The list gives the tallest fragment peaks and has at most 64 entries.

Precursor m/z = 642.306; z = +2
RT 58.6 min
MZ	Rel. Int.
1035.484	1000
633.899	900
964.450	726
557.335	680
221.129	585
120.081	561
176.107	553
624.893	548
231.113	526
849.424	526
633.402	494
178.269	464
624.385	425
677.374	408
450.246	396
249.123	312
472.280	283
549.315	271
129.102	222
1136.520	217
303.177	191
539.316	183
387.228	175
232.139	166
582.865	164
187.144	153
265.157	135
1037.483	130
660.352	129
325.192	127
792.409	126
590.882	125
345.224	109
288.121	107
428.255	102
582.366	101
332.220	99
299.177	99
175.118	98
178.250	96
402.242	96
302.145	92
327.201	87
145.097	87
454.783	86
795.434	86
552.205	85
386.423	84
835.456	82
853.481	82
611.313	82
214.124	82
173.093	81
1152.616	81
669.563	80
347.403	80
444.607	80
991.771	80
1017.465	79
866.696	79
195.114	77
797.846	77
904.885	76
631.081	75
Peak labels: imm(F) at 120.081 | int(TA-CO) at 145.097 | int(TA) at 173.093 | y1+ at 175.118 | a2+ at 221.129 | b2-H2O+ at 231.113 | y2+ at 232.139 | b2+ at 249.123 | int(TAD) at 288.121 | b3-H2O+ at 302.145 | y3+ at 303.177 | y4+ at 450.246 | y5+ at 549.315 | y6-NH3+ at 660.352 | y6+ at 677.374 | y7+ at 792.409 | y8+ at 849.424 | y9+ at 964.450 | y10-H2O+ at 1017.465 | y10+ at 1035.484 | y11+ at 1136.520
Leading candidate: FTADGDQVFAGR
Confidence: near certain
Calculated mass: 1282.5942 Da
Cleavages seen: 11 of 11
From protein: Structural maintenance of chromosomes protein 6 (SMC6, Q96SB8)
Residues: 637-648
Neutral mass: 1282.597 Da

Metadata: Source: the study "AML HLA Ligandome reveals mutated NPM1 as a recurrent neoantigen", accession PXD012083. The biological source of the sample is Homo sapiens. Sample details: clinical group: acute myeloid leukemia; extract: HLA-bound peptides (immunoprecipitation). The samples were not digested with a protease. Fragmented using HCD.